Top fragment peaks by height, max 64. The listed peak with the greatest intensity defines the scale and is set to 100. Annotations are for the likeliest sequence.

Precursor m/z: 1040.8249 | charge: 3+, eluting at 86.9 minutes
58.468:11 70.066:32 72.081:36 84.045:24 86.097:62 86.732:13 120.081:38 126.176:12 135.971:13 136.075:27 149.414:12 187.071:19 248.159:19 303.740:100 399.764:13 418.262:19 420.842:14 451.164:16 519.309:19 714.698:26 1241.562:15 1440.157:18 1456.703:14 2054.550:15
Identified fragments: 248.159 y2 +TK, 418.262 y4 +GI, 519.309 y5 +T, 187.071 b2 +DA, 72.081 immonium V, 84.045 immonium E-H2O, 86.097 immonium L/I, 120.081 immonium F, 136.075 immonium Y
Likeliest peptide: DAEGEYSVGDAIAVDTFQAGEYVDVTGITK
Chance of being right: 60%

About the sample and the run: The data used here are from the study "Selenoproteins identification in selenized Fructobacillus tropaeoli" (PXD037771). Taxonomy: Fructobacillus tropaeoli. Conditions of this sample: strain: CRL 2034; material: cell-free extract; medium: MRSf; time: 24 h growth; extract: size-exclusion chromatography selenium peak fraction, trypsin digest. Proteins were proteolysed with trypsin. The instrument was Q Exactive HF, and the fragmentation method was HCD.